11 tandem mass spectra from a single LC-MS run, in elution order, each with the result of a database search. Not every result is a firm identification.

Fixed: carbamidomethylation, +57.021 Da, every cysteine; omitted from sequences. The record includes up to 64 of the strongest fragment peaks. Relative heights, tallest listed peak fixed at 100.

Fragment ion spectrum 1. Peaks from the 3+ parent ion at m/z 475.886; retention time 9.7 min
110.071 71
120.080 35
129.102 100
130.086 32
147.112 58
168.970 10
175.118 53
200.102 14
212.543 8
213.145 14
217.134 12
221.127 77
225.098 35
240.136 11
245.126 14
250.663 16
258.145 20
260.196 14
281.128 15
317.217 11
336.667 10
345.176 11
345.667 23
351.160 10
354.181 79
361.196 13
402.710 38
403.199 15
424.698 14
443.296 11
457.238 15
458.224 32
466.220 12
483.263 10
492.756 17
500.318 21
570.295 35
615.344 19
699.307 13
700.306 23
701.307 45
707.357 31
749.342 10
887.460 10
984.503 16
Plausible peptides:
1) GCSHPGGSADGPAKK [probable]
Explained intensity: 32%
Source protein: DNA repair protein complementing XP-C cells (XPC, Q01831)
Residues whose order the peaks leave open: G1-H4, G6-A9, P12-K14
Explained peaks: 110.07: imm H; 129.10: y(1)-H2O; 130.09: y(1)-NH3; 147.11: y(1); 250.66: y(5)^2; 443.30: y(4); 492.76: y(11)^2; 500.32: y(5); 615.34: y(6); 887.46: y(10); 984.50: y(11)

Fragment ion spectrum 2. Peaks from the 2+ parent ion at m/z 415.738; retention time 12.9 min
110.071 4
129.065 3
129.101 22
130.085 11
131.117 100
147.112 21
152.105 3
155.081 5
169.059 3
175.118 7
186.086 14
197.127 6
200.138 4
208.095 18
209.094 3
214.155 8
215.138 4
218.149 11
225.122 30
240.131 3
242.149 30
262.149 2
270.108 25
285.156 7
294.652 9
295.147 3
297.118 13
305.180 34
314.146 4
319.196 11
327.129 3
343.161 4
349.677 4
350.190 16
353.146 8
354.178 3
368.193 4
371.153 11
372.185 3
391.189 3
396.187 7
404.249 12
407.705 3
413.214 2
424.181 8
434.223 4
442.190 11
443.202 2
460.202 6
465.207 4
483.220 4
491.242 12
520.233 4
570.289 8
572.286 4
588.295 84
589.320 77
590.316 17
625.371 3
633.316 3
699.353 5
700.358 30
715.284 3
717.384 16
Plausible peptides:
1) LQGQVSAK [secure]
Explained intensity: 33%
Source protein: Kinesin-like protein KIF20A (KIF20A, O95235)
Residues whose order the peaks leave open: G3-Q4
Explained peaks: 129.10: y(1)-H2O; 130.09: y(1)-NH3; 147.11: y(1); 200.14: y(2)-H2O; 214.16: a(2); 218.15: y(2); 225.12: b(2)-NH3; 242.15: b(2); 285.16: int GQV; 305.18: y(3); 314.15: int QGQ; 350.19: y(7)-H2O^2; 372.19: int GQVS; 404.25: y(4); 413.21: int QGQV; 700.36: y(7)-NH3; 717.38: y(7)

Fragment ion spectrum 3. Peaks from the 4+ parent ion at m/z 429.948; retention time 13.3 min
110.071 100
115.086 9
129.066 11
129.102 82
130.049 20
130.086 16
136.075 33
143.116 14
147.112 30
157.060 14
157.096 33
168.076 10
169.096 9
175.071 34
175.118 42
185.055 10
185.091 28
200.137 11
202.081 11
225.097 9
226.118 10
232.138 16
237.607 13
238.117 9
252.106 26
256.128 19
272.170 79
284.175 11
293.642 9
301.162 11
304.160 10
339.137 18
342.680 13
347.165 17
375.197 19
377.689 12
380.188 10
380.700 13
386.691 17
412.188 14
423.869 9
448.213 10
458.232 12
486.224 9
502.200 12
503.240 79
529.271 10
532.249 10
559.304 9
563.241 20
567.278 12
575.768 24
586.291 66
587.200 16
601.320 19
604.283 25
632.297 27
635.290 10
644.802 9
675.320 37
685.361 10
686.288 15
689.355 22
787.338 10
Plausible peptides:
1) DSNLHSSTDKEQAER [secure]
Explained intensity: 23%
Source protein: MAP7 domain-containing protein 3 (MAP7D3, Q8IWC1)
Residues whose order the peaks leave open: D1-H5, S7-D9, E11-Q12
Explained peaks: 110.07: imm H; 175.07: a(2); 175.12: y(1); 185.06: b(2)-H2O; 304.16: y(2); 375.20: y(3); 380.70: y(6)^2; 486.22: y(4)-NH3; 532.25: y(9)^2; 575.77: y(10)^2; 632.30: y(5); 635.29: y(11)-H2O^2

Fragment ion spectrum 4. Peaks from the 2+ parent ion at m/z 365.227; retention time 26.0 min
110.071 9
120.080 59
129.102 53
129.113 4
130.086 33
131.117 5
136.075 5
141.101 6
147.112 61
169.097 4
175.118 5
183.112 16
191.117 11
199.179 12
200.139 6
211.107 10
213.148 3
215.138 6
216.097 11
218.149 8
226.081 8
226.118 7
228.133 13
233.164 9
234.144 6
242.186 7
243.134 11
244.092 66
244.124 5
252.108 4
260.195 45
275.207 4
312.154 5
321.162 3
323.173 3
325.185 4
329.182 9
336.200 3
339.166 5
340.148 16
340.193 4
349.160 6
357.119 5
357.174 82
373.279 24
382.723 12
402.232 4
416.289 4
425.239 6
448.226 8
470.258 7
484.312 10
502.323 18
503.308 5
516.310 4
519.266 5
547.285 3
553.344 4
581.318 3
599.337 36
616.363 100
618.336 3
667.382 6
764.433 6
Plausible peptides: no reliable match

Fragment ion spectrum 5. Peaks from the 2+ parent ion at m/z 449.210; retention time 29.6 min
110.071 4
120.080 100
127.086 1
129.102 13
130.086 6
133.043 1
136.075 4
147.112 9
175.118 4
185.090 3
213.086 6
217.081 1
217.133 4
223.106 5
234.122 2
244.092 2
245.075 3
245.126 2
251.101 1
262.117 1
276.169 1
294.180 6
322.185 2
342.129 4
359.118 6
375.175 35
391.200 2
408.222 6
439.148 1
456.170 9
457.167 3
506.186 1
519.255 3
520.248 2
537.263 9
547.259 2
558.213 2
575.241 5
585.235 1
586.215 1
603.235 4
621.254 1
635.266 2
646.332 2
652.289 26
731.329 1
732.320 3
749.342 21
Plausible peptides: not identified

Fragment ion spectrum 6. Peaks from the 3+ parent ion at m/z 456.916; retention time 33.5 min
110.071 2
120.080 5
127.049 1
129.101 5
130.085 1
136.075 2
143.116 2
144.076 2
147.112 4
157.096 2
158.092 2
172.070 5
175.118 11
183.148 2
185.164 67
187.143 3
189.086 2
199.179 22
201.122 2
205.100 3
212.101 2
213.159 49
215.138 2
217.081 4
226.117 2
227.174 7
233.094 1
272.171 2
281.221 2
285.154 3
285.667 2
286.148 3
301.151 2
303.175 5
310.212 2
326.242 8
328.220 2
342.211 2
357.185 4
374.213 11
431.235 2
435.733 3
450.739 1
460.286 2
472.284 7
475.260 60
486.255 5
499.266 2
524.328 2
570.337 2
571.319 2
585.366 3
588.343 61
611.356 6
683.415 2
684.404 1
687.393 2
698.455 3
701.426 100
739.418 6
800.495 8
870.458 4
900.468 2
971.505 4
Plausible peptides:
1) NGLITMQSHVIR [probable]
Explained intensity: 10%
Source protein: General transcription factor 3C polypeptide 1 (GTF3C1, Q12789)
Residues whose order the peaks leave open: N1-G2, H9-I11
Explained peaks: 110.07: imm H; 144.08: a(2); 158.09: y(1)-NH3; 172.07: b(2); 175.12: y(1); 285.15: b(3); 435.73: y(7)^2; 486.26: y(8)^2; 524.33: y(4); 611.36: y(5); 739.42: y(6); 870.46: y(7); 971.51: y(8)

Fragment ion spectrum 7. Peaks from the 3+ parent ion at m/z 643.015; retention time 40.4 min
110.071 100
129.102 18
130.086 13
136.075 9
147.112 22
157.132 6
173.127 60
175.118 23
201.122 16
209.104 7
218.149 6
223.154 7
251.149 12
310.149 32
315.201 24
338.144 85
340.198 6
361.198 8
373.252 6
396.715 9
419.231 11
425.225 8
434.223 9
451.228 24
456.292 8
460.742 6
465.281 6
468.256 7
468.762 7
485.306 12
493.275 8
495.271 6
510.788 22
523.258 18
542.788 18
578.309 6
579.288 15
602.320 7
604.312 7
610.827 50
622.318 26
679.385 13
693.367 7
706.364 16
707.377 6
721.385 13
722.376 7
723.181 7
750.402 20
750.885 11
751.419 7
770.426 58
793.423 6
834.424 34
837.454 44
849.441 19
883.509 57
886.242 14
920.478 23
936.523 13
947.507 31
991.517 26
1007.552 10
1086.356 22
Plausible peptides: unassigned

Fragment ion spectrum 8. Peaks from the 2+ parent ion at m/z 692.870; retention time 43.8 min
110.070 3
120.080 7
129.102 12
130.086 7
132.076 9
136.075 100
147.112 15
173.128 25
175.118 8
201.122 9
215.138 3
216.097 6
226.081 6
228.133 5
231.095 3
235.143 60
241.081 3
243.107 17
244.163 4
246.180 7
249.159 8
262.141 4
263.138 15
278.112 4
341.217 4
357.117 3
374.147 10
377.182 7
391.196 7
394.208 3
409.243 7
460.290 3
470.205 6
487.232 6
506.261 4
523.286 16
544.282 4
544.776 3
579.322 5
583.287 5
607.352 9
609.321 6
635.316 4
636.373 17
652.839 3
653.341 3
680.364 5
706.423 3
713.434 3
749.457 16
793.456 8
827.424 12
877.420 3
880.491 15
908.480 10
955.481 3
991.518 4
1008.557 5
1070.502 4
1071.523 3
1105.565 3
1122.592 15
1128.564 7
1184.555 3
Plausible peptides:
1) YVNQMIINYVK [probable]
Explained intensity: 64%
Source protein: Zinc finger protein 331 (ZNF331, Q9NQX6)
Residues whose order the peaks leave open: Y1-V2
Explained peaks: 129.10: y(1)-H2O; 130.09: y(1)-NH3; 136.08: imm Y; 147.11: y(1); 228.13: int IN; 235.14: a(2); 243.11: int NQ; 246.18: y(2); 263.14: b(2); 278.11: int NY; 341.22: int IIN; 374.15: int NQM; 377.18: b(3); 391.20: int INY; 409.24: y(3); 487.23: b(4)-H2O; 506.26: y(4)-NH3; 523.29: y(4); 636.37: y(5); 749.46: y(6); 880.49: y(7); 991.52: y(8)-NH3; 1008.56: y(8); 1105.57: y(9)-NH3; 1122.59: y(9)

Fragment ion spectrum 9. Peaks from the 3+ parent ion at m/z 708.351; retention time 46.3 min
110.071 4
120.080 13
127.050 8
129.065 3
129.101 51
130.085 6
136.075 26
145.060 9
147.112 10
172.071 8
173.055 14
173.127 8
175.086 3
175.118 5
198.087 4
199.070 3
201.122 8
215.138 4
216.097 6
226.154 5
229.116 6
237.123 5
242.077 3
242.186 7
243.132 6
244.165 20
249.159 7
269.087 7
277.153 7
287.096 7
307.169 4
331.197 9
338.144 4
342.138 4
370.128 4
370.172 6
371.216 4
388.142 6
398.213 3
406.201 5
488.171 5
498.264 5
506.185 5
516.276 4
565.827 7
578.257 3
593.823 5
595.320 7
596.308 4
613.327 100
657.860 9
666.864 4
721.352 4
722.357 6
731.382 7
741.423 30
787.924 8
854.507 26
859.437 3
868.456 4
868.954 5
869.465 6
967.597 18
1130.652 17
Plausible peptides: no peptide assigned

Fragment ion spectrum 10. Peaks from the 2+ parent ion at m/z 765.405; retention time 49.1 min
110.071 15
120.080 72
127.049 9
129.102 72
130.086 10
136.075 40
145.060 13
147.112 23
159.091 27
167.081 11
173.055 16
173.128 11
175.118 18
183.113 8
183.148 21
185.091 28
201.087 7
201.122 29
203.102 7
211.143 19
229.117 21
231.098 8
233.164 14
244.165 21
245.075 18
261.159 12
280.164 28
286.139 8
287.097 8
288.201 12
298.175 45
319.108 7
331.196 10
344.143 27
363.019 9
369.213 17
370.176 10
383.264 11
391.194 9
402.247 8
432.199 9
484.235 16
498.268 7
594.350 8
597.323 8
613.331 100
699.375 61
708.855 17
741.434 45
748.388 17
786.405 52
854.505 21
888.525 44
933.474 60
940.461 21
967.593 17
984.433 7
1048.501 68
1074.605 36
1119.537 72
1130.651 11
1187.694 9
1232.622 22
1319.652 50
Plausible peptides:
1) LPSLADFSPAEINR [probable]
Explained intensity: 49%
Residues whose order the peaks leave open: P9-E11, I12-N13
Explained peaks: 120.08: imm F; 167.08: int PS-H2O; 173.13: int SL-CO; 175.12: y(1); 183.11: int SL-H2O; 183.15: a(2); 185.09: int PS; 201.09: int AE; 201.12: int SL; 211.14: b(2); 280.16: b(3)-H2O; 298.18: b(3); 369.21: int PSLA; 402.25: y(3); 484.24: int PSLAD; 597.32: b(6); 699.38: y(6); 708.86: y(13)^2; 786.41: y(7); 933.47: y(8); 1048.50: y(9); 1119.54: y(10); 1232.62: y(11); 1319.65: y(12)

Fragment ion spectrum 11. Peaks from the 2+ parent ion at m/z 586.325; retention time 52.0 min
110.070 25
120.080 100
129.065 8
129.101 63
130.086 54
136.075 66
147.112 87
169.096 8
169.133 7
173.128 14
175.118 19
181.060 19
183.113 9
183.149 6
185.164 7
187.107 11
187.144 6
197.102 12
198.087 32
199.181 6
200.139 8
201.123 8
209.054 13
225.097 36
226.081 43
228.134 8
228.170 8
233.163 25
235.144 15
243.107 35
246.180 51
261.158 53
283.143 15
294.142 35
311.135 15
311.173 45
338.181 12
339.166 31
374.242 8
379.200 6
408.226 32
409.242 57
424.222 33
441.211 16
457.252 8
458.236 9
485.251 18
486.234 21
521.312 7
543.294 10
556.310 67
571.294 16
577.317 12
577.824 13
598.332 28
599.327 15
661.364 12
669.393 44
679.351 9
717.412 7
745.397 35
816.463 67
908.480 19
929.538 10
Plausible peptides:
1) QNIFLFYVK [secure]
Explained intensity: 72%
Source protein: Microtubule cross-linking factor 1 (MTCL1, Q9Y4B5)
Residues whose order the peaks leave open: Q1-N2
Explained peaks: 120.08: imm F; 129.10: y(1)-H2O; 130.09: y(1)-NH3; 136.08: imm Y; 147.11: y(1); 200.14: int NI-CO; 225.10: b(2)-H2O; 226.08: b(2)-NH3; 228.13: int NI; 228.17: y(2)-H2O; 233.16: int IF-CO; 243.11: b(2); 246.18: y(2); 261.16: int IF; 283.14: int FY-CO; 311.14: int FY; 338.18: b(3)-H2O; 339.17: b(3)-NH3; 374.24: int IFL; 408.23: int FLF; 409.24: y(3); 424.22: int LFY; 485.25: b(4)-H2O; 486.23: b(4)-NH3; 521.31: int IFLF; 556.31: y(4); 577.32: prec-H2O^2; 598.33: b(5)-H2O; 669.39: y(5); 745.40: b(6)-H2O; 816.46: y(6); 929.54: y(7)

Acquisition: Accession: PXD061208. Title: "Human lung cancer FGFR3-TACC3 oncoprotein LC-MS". The sample was prepared from Homo sapiens. Experimental condition: strain: A549; material: cell lysate immunoprecipitate; genotype: FGFR3 overexpression; extract: anti-FLAG immunoprecipitation. Proteolysis: trypsin. Instrument: Orbitrap Exploris 480 (fragmentation by HCD).